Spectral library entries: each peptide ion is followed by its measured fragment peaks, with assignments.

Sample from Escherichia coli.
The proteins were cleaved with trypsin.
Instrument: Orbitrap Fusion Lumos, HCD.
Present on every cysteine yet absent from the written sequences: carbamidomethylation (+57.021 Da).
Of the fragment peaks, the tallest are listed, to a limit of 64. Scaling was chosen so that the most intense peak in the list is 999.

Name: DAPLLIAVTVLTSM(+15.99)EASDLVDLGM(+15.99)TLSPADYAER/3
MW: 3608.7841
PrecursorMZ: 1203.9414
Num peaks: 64
175.120 105 y1
178.287 999
178.292 60
284.125 49 b3
304.163 33 y2
375.200 125 y3
397.209 61 b4
419.197 51 int. LGM(+15.99)T
510.294 183 b5
538.264 99 y4
605.367 36 b6-H2O
623.378 129 b6
694.415 133 b7
793.484 244 b8
821.382 822 y7
821.429 39
821.445 34
827.396 35 y15++
851.349 47
876.520 95 b9-H2O
894.532 107 b9
908.414 912 y8
975.590 320 b10-H2O
979.519 37
993.603 57 b10
1021.497 170 y9
1029.051 87
1063.499 37
1106.685 165 b11
1122.545 168 y10
1142.609 48
1143.105 80
1159.027 45
1172.119 42
1198.268 97 precursor-NH3+++
1207.734 82 b12
1244.643 39
1252.569 49 y23++
1253.568 79
1262.605 83 y12-CH4SO
1269.580 100 y11
1277.608 34
1277.755 40
1283.693 35
1295.159 33
1300.105 33 y24-H2O++
1308.597 46 y12-H2O
1309.604 138
1326.603 384 y12
1342.693 49
1343.197 126
1359.652 35
1373.202 44
1386.711 54
1395.717 70
1397.673 46
1439.690 64 y13
1454.220 36
1473.711 46
1491.727 43
1554.714 144 y14
1555.719 165 y14 iso1
1641.881 38 b16
1654.796 41
Match probability: 0.99

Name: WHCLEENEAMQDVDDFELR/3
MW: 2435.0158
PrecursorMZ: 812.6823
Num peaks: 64
175.119 121 y1
178.287 254
226.083 58 int. EN-H2O
228.135 49
244.094 132 int. EN
253.119 63
260.107 91 int. MQ
288.204 166 y2
324.147 115 b2
331.199 51
352.126 54
375.135 64 int. MQD
417.247 77 y3
465.211 87
483.222 67
484.178 58 b3
535.724 55
541.210 58 b8-NH3++
549.721 286 b8++
559.761 124 y9-H2O++
564.316 218 y4
568.767 158 y9++
576.727 109 b9-NH3++
585.240 335 b9++
596.306 72
598.328 52
634.288 145 y10++
650.760 148 b10++
669.806 52 y11++
679.344 235 y5
713.393 58
714.381 92
714.790 179 b11++
726.306 140 b5
763.793 50 b12-NH3++
772.304 268 b12++
772.805 290 b12++ iso1
794.371 759 y6
803.444 103
807.011 159 precursor-NH3+++
821.838 130 b13++
822.339 151 b13++ iso1
855.348 148 b6
893.439 447 y7
931.502 87
937.367 63
969.391 146 b7
1008.467 999 y8
1030.571 144
1098.435 264 b8
1118.517 84 y9-H2O
1119.501 226 y9-NH3
1133.636 59
1136.525 713 y9
1143.658 93
1152.449 66 b9-NH3
1169.471 636 b9
1232.530 62
1256.740 59
1267.567 370 y10
1300.514 243 b10
1338.604 73 y11
1339.607 77 y11 iso1
1411.652 55
Match probability: 0.99

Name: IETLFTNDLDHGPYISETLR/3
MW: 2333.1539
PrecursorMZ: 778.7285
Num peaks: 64
175.119 26 y1
178.286 104
187.145 80
197.129 15
213.088 15 int. ET-H2O
215.140 374 a2
231.098 15 int. ET
233.166 15
243.135 411 b2
300.156 29
326.172 108 b3-H2O
344.183 191 b3
362.209 17 int. TLF
389.252 23 y3
411.261 27
429.272 33 a4
439.256 51 b4-H2O
457.268 46 b4
463.258 15 int. TLFT
478.194 18 int. FTND
491.252 16 int. ETLF
576.342 16 a5
586.326 18 b5-H2O
586.808 66 y10++
604.336 25 b5
605.327 81 y5
641.310 18 b11-H2O++
644.323 27 y11++
686.012 21
692.014 23
692.349 44 y12-NH3++
698.019 66 y18+++
700.864 57 y12++
718.411 29 y6
741.371 17
758.380 43 y13++
764.411 46
767.055 28
772.724 333 precursor-H2O+++
773.016 29
815.399 150 y14++
843.362 16
856.917 28 b15-NH3++
857.417 38 y15-NH3++
865.923 515 y15++
881.474 18 y7
900.386 32
930.452 51 y16-H2O++
939.457 902 y16++
978.528 128 y8
986.996 19 y17-H2O++
995.999 306 y17++
1024.510 19
1035.549 237 y9
1037.518 45 y18-H2O++
1038.018 68 y18-NH3++
1046.524 999 y18++
1057.499 23
1093.035 14
1102.039 64 y19-H2O++
1111.045 179 y19++
1172.607 102 y10
1287.635 61 y11
1401.722 15
Match probability: 0.99

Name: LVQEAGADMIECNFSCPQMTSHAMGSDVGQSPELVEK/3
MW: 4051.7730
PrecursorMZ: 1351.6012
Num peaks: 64
150.215 103
150.252 158
150.290 128
178.285 999
178.290 876
213.160 66 b2
258.109 117 int. EAG
276.156 116 y2
329.146 142 int. QEA
341.219 156 b3
428.215 67 int. VQEA
440.180 68
470.261 142 b4
513.305 83 a5
541.299 174 b5
572.233 76
669.354 71 b7
714.404 177 y6
784.386 120 b8
790.764 66
801.437 164 y7
886.423 78
915.425 91 b9
986.516 135 y9
1001.964 79 y19++
1028.510 125 b10
1085.587 103 y10
1086.589 110 y10 iso1
1114.521 432 y21++
1157.555 80 b11
1159.758 72
1194.538 166 y22++
1195.538 233
1207.544 83
1238.052 192 y23++
1254.037 73 b22++
1275.548 182
1280.885 162 y35+++
1311.591 94 y24++
1313.984 64
1319.310 87
1344.664 163 y13
1345.927 173 precursor-NH3+++
1355.569 76
1368.602 114 y25++
1369.121 76
1448.627 131 y26++
1504.635 82 y27-NH3++
1513.147 268 y27++
1513.648 563 y27++ iso1
1534.146 76 b28++
1547.741 83
1569.688 110 y28++
1570.191 265 y28++ iso1
1635.711 208
1670.711 100
1692.729 114 y30++
1728.746 82
1756.752 193 y32++
1757.253 486 y32++ iso1
1792.773 395
1848.781 83
1857.290 141
1890.325 98
Match probability: 0.99

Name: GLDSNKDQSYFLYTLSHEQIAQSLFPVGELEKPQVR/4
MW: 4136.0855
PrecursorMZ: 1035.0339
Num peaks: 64
169.134 54
178.287 203
269.125 55
314.202 68 y5++
493.271 227
499.301 239 y4
528.298 103 y9++
626.359 644 y11++
627.396 106 y5
675.370 67
699.893 194 y12++
756.439 167 y6
804.726 56
843.910 57
869.523 131 y7
870.086 80
870.420 166
876.088 63 b23+++
876.422 149 b23+++ iso1
880.417 56
899.500 61 y16++
908.112 57
951.461 78
963.999 62
964.250 87
969.136 55
975.139 53
985.535 989
993.008 53
998.566 77 y8
1013.482 252
1020.072 57 y18++
1024.529 83
1024.779 64
1030.776 198 precursor-NH3++++
1031.030 271 precursor-NH3++++ iso1
1049.992 78 b18++
1051.175 128
1055.587 319 y9
1114.024 246 b19++
1153.122 53 y20++
1154.655 119 y10
1170.564 225 b20++
1175.272 59
1196.645 89 y21++
1206.083 182 b21++
1213.645 115
1251.709 999 y11
1270.112 97 b22++
1284.679 57
1285.684 66
1304.207 56
1304.623 149 b23-H2O++
1313.628 104 b23++
1319.619 85
1361.165 68 b24-H2O++
1370.169 133 b24++
1376.160 61
1385.732 89
1398.777 150 y12
1435.194 78 b25-NH3++
1443.704 271 b25++
1519.720 121
1576.260 92
Match probability: 0.99